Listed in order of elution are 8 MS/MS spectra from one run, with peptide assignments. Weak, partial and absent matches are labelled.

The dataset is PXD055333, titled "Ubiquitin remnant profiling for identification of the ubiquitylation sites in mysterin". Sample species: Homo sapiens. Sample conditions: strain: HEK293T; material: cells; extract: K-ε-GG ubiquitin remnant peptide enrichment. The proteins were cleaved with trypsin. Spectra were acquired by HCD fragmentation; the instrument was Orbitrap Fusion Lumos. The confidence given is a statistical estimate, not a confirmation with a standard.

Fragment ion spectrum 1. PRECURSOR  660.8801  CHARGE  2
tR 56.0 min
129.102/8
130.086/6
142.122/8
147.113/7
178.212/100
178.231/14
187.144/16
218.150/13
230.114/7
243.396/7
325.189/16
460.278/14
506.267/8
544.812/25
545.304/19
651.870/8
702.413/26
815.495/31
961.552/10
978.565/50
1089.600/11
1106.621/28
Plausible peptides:
  LTQYLK(gg)EIAK [secure, 99%]
Theoretical neutral mass: 1319.7449 Da
Error: +0.6 ppm
Organism: Homo sapiens
Precursor neutral mass: 1319.746 Da
Explained peaks: {"y(1)-H2O": 129.102, "y(1)-NH3": 130.086, "y(1)": 147.113, "a(2)": 187.144, "y(2)": 218.150, "int. TQ": 230.114, "b(3)-H2O": 325.189, "y(4)": 460.278, "b(4)": 506.267, "y(8)-H2O++": 544.812, "y(8)-NH3++": 545.304, "prec-H2O++": 651.870, "y(5)": 702.413, "y(6)": 815.495, "y(7)": 978.565, "y(8)-NH3": 1089.600, "y(8)": 1106.621}

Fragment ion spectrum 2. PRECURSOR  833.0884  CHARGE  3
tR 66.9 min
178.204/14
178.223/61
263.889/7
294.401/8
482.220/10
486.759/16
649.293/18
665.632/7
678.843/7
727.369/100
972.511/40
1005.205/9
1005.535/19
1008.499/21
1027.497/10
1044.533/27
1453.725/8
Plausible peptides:
  GSEK(gg)SVTIQPPTGEPLLGNDSTR [uncertain, 60%]
Precursor neutral mass: 2496.243 Da
Explained peaks: {"y(9)++": 486.759, "y(6)": 649.293, "y(13)++": 678.843, "y(14)++": 727.369, "y(9)": 972.511, "b(9)": 1044.533, "y(14)": 1453.725}

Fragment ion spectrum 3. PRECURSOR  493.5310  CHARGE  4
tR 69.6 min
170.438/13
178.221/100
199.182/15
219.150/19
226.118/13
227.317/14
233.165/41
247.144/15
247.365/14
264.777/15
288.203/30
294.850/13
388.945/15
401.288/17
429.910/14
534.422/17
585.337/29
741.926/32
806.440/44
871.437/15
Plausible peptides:
  IFVEAK(gg)LRPSADELLR [probable, 90%]
Theoretical neutral mass: 1970.0949 Da
Error: -0.0 ppm
Organism: Homo sapiens
Precursor neutral mass: 1970.095 Da
Explained peaks: {"a(2)": 233.165, "y(2)": 288.203, "y(3)": 401.288, "y(10)++": 585.337, "y(12)++": 741.926, "y(13)++": 806.440}

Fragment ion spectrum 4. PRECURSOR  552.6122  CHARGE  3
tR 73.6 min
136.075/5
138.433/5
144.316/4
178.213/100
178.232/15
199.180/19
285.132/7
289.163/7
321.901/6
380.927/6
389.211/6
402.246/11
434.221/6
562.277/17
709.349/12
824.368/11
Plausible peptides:
  LLK(gg)DFTDFC(cam)INR [probable, 90%]
Theoretical neutral mass: 1654.8137 Da
Error: +0.6 ppm
Organism: Homo sapiens
Precursor neutral mass: 1654.815 Da
Explained peaks: {"a(2)": 199.180, "y(2)": 289.163, "y(3)": 402.246, "y(4)": 562.277, "y(5)": 709.349, "y(6)": 824.368}

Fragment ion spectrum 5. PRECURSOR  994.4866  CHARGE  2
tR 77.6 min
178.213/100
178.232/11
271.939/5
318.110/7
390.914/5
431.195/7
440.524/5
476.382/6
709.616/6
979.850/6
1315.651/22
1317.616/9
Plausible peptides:
  (ac)-M(ox)QLK(gg)PMEINPEMLNK [uncertain, 60%]
Precursor neutral mass: 1986.959 Da
Explained peaks: {"b(2)": 318.110, "b(3)": 431.195, "y(11)": 1315.651}

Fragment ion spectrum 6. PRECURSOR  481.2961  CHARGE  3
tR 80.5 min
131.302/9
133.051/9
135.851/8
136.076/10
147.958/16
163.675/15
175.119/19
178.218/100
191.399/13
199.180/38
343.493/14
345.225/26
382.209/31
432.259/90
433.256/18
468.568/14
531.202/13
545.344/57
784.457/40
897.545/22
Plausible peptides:
  VK(gg)LVTELLSGIR [probable, 90%]
Theoretical neutral mass: 1440.8664 Da
Error: +0.0 ppm
Organism: Homo sapiens
Precursor neutral mass: 1440.866 Da
Explained peaks: {"y(1)": 175.119, "y(3)": 345.225, "y(4)": 432.259, "y(5)": 545.344, "b(6)": 784.457, "b(7)": 897.545}

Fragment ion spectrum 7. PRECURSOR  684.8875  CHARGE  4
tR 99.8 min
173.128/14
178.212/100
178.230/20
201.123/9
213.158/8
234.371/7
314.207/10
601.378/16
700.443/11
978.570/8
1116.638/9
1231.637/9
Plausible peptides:
  SLLVIPNTLAVNAAQDSTDLVAK(gg)LR [uncertain, 60%]
Precursor neutral mass: 2735.521 Da
Explained peaks: {"a(2)": 173.128, "b(2)": 201.123, "b(3)": 314.207, "y(4)": 601.378, "y(5)": 700.443, "y(9)": 1116.638}

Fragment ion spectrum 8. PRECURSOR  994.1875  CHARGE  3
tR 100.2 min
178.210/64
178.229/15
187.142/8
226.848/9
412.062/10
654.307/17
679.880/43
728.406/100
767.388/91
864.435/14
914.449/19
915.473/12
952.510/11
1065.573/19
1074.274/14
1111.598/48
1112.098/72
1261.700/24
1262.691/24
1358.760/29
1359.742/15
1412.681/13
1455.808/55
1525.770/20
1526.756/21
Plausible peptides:
  TLSFYFPPC(cam)GK(gg)IPPPVIMVQNVSFK [probable, 90%]
Theoretical neutral mass: 2979.5391 Da
Error: +0.5 ppm
Organism: Homo sapiens
Precursor neutral mass: 2979.541 Da
Explained peaks: {"a(2)": 187.142, "int. PPC(cam)GK(gg)": 654.307, "y(12)++": 679.880, "y(13)++": 728.406, "int. PPC(cam)GK(gg)I": 767.388, "y(8)": 952.510, "y(9)": 1065.573, "y(19)++": 1111.598, "y(19)++ 13C": 1112.098, "y(11)": 1261.700, "y(12)": 1358.760, "b(11)": 1412.681, "y(13)": 1455.808, "b(12)": 1525.770}